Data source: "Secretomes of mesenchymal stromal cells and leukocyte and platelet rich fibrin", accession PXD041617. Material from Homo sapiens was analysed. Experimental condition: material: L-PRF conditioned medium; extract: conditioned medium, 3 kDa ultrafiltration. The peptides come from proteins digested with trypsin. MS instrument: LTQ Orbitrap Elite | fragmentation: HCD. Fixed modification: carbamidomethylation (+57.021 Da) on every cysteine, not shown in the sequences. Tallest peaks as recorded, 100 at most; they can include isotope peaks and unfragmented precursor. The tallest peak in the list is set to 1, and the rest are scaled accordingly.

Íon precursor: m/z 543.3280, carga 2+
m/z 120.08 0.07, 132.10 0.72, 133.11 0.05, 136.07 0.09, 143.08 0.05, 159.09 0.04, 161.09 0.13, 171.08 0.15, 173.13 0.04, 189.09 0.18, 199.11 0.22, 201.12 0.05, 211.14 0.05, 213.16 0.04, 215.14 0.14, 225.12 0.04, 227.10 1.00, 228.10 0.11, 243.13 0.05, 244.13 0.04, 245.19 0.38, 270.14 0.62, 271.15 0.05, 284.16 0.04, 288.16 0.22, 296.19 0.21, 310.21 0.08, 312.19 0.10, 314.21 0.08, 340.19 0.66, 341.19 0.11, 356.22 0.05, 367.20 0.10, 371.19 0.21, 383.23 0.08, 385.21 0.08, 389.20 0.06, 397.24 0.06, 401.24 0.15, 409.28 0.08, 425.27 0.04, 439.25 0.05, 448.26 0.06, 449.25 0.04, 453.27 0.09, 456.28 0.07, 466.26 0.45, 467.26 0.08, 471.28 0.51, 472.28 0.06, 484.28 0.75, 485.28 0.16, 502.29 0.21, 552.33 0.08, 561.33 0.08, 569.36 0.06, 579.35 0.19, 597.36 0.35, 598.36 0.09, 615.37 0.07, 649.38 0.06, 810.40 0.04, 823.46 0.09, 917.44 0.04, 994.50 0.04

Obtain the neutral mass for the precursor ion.
With 1.00728 as the proton mass, (m/z − 1.00728) × 2 = 1084.641 Da.

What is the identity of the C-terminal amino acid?
L/I, leucine or isoleucine.

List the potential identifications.
STVLTIPEII [0.99]

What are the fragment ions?
132.10,y1
245.19,y2
471.28,y4
189.09,b2
288.16,b3
401.24,b4
502.29,b5
615.37,b6
356.22,y3-H2O
453.27,y4-H2O
171.08,b2-H2O
270.14,b3-H2O
383.23,b4-H2O
484.28,b5-H2O
597.36,b6-H2O
823.46,b8-H2O
161.09,a2
199.11,int. PE-CO
201.12,int. TV
211.14,int. IP
213.16,int. VL
215.14,int. LT
225.12,int. EI-H2O
227.10,int. PE
243.13,int. EI
296.19,int. TVL-H2O
312.19,int. TIP
314.21,int. TVL
340.19,int. IPE
133.11,y1 13C
228.10,int. PE 13C
271.15,b3-H2O 13C
341.19,int. IPE 13C
472.28,y4 13C
485.28,b5-H2O 13C
598.36,b6-H2O 13C